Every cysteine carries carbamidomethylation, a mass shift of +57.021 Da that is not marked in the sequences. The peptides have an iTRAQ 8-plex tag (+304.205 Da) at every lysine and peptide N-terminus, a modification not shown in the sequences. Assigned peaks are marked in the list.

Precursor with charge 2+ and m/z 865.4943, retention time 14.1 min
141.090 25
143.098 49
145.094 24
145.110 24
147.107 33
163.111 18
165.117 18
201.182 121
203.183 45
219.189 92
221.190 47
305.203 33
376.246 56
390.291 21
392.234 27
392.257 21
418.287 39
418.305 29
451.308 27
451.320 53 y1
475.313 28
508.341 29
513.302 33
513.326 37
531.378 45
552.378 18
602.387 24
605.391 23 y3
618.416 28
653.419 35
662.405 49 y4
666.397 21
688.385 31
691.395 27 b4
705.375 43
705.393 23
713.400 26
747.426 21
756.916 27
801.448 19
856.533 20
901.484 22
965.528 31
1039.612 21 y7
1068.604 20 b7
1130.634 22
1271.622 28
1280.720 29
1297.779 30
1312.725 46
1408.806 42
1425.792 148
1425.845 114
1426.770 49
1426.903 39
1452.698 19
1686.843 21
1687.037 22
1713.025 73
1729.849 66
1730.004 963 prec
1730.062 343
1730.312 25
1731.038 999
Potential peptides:
1) TEGVTLYGGPK	fairly confident, 90%
Modified residues: only the fixed ones
Elemental formula: C64[13C]14H128N18[15N]2O23
Mass error: -7.6 ppm
Bond coverage: 4 of 10
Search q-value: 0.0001
Measured neutral mass: 1728.974 Da
Residues the ladder does not order: T1-V4, T5-Y7, G9-P10

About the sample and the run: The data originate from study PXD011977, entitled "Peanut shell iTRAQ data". The sample material stems from Arachis hypogaea. The sample: run type: fraction series; material: shell; extract: high-pH reversed-phase peptide fraction; itraq channels: mixed treatment conditions. Proteins were subjected to digestion with trypsin. Source instrument: TripleTOF 5600.